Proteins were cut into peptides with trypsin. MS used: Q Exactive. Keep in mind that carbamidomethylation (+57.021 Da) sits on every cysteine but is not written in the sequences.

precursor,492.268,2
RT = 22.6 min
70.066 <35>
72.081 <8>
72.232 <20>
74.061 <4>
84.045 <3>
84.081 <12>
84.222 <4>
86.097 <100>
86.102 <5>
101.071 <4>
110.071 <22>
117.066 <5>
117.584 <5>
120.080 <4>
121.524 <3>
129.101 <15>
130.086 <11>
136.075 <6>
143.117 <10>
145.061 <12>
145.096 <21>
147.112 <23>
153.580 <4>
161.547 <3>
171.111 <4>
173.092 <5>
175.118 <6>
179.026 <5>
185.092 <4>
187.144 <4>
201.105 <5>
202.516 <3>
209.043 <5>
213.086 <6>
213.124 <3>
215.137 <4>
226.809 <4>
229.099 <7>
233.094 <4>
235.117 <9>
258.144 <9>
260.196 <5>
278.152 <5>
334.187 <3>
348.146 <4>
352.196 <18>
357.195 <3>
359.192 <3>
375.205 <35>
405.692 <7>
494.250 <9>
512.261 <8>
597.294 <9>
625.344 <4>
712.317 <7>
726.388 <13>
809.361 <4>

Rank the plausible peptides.
SGLTLHPMK - confident

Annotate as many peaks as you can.
70.07 [immonium P], 74.06 [immonium T], 84.08 [immonium K-NH3], 86.10 [immonium L/I], 110.07 [immonium H], 117.07 [a2], 129.10 [y1-H2O], 130.09 [y1-NH3], 143.12 [internal GL-CO], 145.06 [b2], 147.11 [y1], 171.11 [internal GL], 187.14 [internal LT-CO], 201.11 [internal PM-CO], 215.14 [internal LT], 229.10 [internal PM], 235.12 [internal HP], 258.14 [b3], 278.15 [y2], 334.19 [internal TLH-H2O], 352.20 [internal TLH], 357.20 [y3-H2O], 359.19 [b4], 375.21 [y3], 494.25 [y4-H2O], 512.26 [y4], 625.34 [y5], 726.39 [y6]